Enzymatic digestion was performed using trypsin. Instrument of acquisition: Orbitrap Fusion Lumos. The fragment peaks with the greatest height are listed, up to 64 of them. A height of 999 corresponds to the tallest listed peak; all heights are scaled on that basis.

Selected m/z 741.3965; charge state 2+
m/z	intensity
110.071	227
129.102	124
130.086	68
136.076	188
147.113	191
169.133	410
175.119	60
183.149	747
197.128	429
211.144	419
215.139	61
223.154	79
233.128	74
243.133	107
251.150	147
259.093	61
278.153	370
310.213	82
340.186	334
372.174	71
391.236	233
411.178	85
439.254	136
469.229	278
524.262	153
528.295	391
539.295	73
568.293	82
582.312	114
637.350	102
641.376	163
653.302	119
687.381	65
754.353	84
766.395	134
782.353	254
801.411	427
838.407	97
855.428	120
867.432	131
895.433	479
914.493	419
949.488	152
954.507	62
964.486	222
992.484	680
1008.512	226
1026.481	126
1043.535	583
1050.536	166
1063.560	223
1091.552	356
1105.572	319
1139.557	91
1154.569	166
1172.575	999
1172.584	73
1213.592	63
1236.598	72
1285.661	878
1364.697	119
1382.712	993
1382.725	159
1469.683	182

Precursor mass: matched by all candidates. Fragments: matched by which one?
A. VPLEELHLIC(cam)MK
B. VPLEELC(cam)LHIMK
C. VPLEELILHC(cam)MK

Option B. Count the b and y ions that match: 12 for A, 16 for B and 12 for C.

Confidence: firm, 99%
Peak labels: 110.07 -> immonium H, 129.10 -> y1-H2O, 130.09 -> y1-NH3, 147.11 -> y1, 169.13 -> a2, 183.15 -> int PL-CO, 197.13 -> b2, 211.14 -> int PL, 215.14 -> int LE-CO, 223.15 -> int LH-CO, 243.13 -> int LE, 251.15 -> int LH, 259.09 -> int EE, 278.15 -> y2, 310.21 -> b3, 340.19 -> int PLE, 372.17 -> int LEE, 391.24 -> y3, 411.18 -> int C(cam)LH, 439.25 -> b4, 469.23 -> int PLEE, 524.26 -> int LC(cam)LH, 528.30 -> y4, 568.29 -> b5, 582.31 -> int PLEEL, 641.38 -> y5, 801.41 -> y6, 914.49 -> y7, 1043.54 -> y8, 1063.56 -> a9, 1091.55 -> b9, 1154.57 -> y9-H2O, 1172.58 -> y9, 1285.66 -> y10, 1364.70 -> y11-H2O, 1382.71 -> y11